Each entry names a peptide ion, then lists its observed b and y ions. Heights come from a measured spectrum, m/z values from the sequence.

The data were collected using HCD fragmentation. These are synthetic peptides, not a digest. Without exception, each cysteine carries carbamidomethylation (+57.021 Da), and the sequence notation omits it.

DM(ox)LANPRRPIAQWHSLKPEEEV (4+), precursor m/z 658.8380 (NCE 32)
(118.086 1.00) y1
(263.070 0.26) b2
(376.171 0.06) y3
(447.191 0.03) b4
(465.743 0.05) y8(2+)
(485.748 0.15) b8(2+)
(534.272 0.09) y9(2+)
(534.274 0.09) b9(2+)
(568.291 0.23) b14(3+)
(590.816 0.13) b10(2+)
(597.302 0.50) b15(3+)
(626.335 0.11) b11(2+)
(634.997 0.14) b16(3+)
(677.695 0.12) b17(3+)
(690.364 0.33) b12(2+)
(691.373 0.09) y17(3+)
(710.046 0.08) b18(3+)
(730.362 0.10) y6
(753.060 0.12) b19(3+)
(753.066 0.12) y19(3+)
(783.402 0.26) y13(2+)
(783.404 0.26) b13(2+)
(790.761 0.13) y20(3+)
(796.074 0.23) b20(3+)
(839.089 0.20) b21(3+)
(839.773 0.18) y21(3+)
(843.446 0.09) y7
(851.933 0.12) b14(2+)
(895.449 0.06) b15(2+)
(930.478 0.22) y8
(951.991 0.17) b16(2+)
(1016.039 0.10) b17(2+)

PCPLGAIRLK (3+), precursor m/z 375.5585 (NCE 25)
(147.113 0.06) y1
(258.091 0.49) b2
(260.197 0.02) y2
(265.195 0.05) y4(2+)
(300.713 0.06) y5(2+)
(329.224 0.07) y6(2+)
(355.143 0.07) b3
(385.766 0.06) y7(2+)
(416.298 0.11) y3
(433.239 0.07) b8(2+)
(434.292 1.00) y8(2+)
(468.228 0.04) b4
(489.781 0.05) b9(2+)
(514.308 0.38) y9(2+)
(525.249 0.15) b5
(529.382 0.17) y4
(596.286 0.06) b6
(600.419 0.08) y5
(657.441 0.48) y6
(770.525 0.13) y7
(867.577 0.01) y8

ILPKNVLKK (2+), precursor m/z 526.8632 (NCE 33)
(147.113 0.15) y1
(227.175 0.15) b2
(275.208 0.09) y2
(365.253 0.04) y6(2+)
(388.292 0.06) y3
(413.779 1.00) y7(2+)
(452.323 0.01) b4
(470.321 0.15) y8(2+)
(487.360 0.04) y4
(566.366 0.01) b5
(601.403 0.22) y5
(665.434 0.05) b6
(729.498 0.13) y6
(778.519 0.02) b7
(826.551 0.85) y7
(906.614 0.01) b8
(939.635 0.02) y8

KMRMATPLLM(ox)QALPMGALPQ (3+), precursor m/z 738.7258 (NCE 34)
(147.076 0.30) y1
(244.129 1.00) y2
(357.213 0.03) y3
(465.257 0.01) b8(2+)
(521.799 0.01) b9(2+)
(595.316 0.01) b10(2+)
(618.321 0.01) b5
(659.346 0.04) b11(2+)
(694.864 0.08) b12(2+)
(751.406 0.05) b13(2+)
(893.964 0.02) b16(2+)
(897.486 0.02) y9
(929.482 0.04) b17(2+)
(929.506 0.04) b8
(1042.590 0.04) b9
(1189.625 0.02) b10
(1388.721 0.01) b12
(1398.748 0.02) y13
(1501.805 0.04) b13

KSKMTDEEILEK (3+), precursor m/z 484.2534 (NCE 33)
(147.113 1.00) y1
(216.134 0.38) b2
(251.665 0.04) y4(2+)
(276.155 0.70) y2
(344.229 0.06) b3
(346.176 0.11) b6(2+)
(389.239 1.00) y3
(410.697 0.06) b7(2+)
(475.218 0.17) b8(2+)
(502.324 0.72) y4
(531.760 0.18) b9(2+)
(576.317 0.07) b5
(618.313 0.12) y10(2+)
(631.366 0.51) y5
(652.824 0.22) b11(2+)
(661.829 0.64) y11(2+)
(691.344 0.10) b6
(760.409 0.45) y6
(820.387 0.10) b7
(875.436 0.29) y7
(949.430 0.33) b8
(976.483 0.35) y8
(1062.514 0.21) b9
(1107.524 0.34) y9
(1175.598 0.03) b10

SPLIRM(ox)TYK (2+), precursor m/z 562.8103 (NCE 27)
(147.113 1.00) y1
(185.092 0.41) b2
(298.176 0.47) b3
(310.176 0.40) y2
(408.226 0.21) b7(2+)
(411.260 0.10) b4
(414.226 0.04) y6(2+)
(470.768 0.27) y7(2+)
(489.758 0.27) b8(2+)
(519.294 0.99) y8(2+)
(558.259 0.17) y4
(567.361 0.12) b5
(714.360 0.43) y5
(815.444 0.46) b7
(827.444 0.31) y6
(940.528 0.34) y7
(978.508 0.95) b8

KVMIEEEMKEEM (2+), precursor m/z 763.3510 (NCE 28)
(150.058 0.59) y1
(228.171 0.39) b2
(279.101 0.20) y2
(359.211 0.30) b3
(472.295 0.49) b4
(536.238 0.45) y4
(559.783 0.28) b9(2+)
(601.338 0.21) b5
(624.304 0.84) b10(2+)
(667.279 0.40) y5
(688.825 1.00) b11(2+)
(859.423 0.48) b7
(925.364 0.42) y7
(990.463 0.92) b8
(1054.407 0.62) y8
(1118.558 0.49) b9
(1167.491 0.34) y9
(1247.601 0.31) b10
(1298.531 0.44) y10

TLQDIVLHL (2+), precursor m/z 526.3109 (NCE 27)
(132.102 0.01) y1
(215.139 0.49) b2
(269.161 0.41) y2
(297.702 0.02) y5(2+)
(343.198 0.06) b3
(382.245 0.28) y3
(419.245 0.20) y7(2+)
(458.225 0.07) b4
(460.764 0.01) b8(2+)
(475.787 0.08) y8(2+)
(481.313 0.29) y4
(571.309 0.02) b5
(594.397 0.17) y5
(670.377 0.02) b6
(709.424 0.53) y6
(783.461 0.01) b7
(837.483 1.00) y7
(920.520 0.01) b8
(950.567 0.03) y8

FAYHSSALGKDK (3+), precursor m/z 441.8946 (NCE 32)
(147.113 0.23) y1
(219.113 0.28) b2
(224.132 0.06) y4(2+)
(260.121 0.06) b4(2+)
(262.140 0.35) y2
(280.674 0.15) y5(2+)
(303.637 0.03) b5(2+)
(316.192 0.04) y6(2+)
(347.153 0.03) b6(2+)
(359.708 0.01) y7(2+)
(382.672 0.02) b7(2+)
(390.235 0.08) y3
(403.224 0.08) y8(2+)
(447.256 0.87) y4
(471.754 1.00) y9(2+)
(519.235 0.07) b4
(553.285 0.77) y10(2+)
(560.340 0.35) y5
(588.804 0.97) y11(2+)
(606.267 0.03) b5
(631.377 0.13) y6
(693.299 0.05) b6
(718.409 0.17) y7
(764.336 0.18) b7
(805.441 0.52) y8
(934.442 0.01) b9
(942.500 0.06) y9